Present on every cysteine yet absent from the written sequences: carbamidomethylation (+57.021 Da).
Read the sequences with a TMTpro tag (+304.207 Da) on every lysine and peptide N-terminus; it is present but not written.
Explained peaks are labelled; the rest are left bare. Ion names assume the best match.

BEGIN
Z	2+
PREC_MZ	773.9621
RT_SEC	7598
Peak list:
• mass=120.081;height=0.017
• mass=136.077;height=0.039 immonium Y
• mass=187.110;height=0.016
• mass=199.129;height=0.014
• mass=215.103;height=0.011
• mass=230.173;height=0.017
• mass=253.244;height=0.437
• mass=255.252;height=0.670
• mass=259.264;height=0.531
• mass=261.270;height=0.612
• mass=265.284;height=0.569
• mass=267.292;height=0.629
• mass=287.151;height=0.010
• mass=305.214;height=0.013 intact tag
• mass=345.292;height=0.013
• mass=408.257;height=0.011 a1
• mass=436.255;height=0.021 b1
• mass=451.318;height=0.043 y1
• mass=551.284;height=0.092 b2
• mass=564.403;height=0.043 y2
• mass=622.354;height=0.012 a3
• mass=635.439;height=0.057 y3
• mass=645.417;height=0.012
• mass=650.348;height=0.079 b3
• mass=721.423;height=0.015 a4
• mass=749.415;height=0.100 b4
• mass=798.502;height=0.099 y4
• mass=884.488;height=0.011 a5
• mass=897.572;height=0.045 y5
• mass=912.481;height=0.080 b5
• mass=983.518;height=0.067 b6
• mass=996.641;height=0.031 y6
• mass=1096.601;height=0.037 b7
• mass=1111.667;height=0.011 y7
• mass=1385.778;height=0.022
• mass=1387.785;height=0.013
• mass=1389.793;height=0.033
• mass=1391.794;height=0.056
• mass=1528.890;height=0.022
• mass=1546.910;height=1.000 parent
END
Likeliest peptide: MDVVYALK - 99%
Modified residues: only the fixed ones; Error: +0.7 ppm; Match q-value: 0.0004; Precursor neutral mass: 1545.910 Da; Order not shown by the fragments: none

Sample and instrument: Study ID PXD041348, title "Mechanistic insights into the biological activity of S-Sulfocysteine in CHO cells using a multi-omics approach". Source species: Cricetulus griseus. The sample: run type: fraction series; strain: CHO-K1 GS; material: cells; extract: tryptic peptides, high pH reversed-phase fraction; fraction: fraction 4. Proteins were digested with trypsin. Which instrument? timsTOF Pro.